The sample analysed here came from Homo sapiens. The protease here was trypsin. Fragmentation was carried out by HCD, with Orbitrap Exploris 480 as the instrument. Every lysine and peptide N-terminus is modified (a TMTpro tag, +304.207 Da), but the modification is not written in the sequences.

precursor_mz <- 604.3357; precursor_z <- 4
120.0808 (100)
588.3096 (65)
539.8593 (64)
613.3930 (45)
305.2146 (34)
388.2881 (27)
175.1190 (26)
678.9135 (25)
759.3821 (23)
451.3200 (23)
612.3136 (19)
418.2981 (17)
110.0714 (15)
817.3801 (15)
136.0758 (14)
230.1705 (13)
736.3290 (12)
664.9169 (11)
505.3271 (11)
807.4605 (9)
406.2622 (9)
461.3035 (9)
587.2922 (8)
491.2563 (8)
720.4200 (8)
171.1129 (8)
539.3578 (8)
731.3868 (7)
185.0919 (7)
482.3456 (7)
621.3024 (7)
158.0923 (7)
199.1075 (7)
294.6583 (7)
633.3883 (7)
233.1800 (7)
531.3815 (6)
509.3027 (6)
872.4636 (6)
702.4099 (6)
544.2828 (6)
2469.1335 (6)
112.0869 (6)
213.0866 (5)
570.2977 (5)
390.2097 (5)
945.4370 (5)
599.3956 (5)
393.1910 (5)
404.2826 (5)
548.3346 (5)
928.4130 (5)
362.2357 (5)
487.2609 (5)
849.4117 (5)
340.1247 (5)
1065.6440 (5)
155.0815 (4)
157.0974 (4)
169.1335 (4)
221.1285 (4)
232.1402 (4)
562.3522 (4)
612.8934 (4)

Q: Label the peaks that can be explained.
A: y1 +R 175.1190 | y2 +G 232.1402 | y4 +GT 390.2097 | y5 +T 491.2563 | y6 +P 588.3096 | y6^2 294.6583 | y9 +GGD 817.3801 | y10 +Q 945.4370 | b1 +I 418.2981 | b2 +I 531.3815 | b3^2 +K 482.3456 | b4^2 +D 539.8593 | b5^2 +F 613.3930 | b6^2 +M 678.9135 | y1-17 158.0923 | y6-18 570.2977 | y10-17 928.4130 | int(PT-28) 171.1129 | int(DP-28) 185.0919 | int(PT) 199.1075 | int(DP) 213.0866 | int(KD) 548.3346 | immonium R-17 112.0869 | immonium F 120.0808 | whole tag 305.2146

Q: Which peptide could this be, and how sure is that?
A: IIKDFMIQGGDPTGTGR
Assignment confidence: high, 99%
Alternative assignments: -

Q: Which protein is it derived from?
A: Peptidyl-prolyl cis-trans isomerase-like 1 (PPIL1, Q9Y3C6), residues 56 to 72.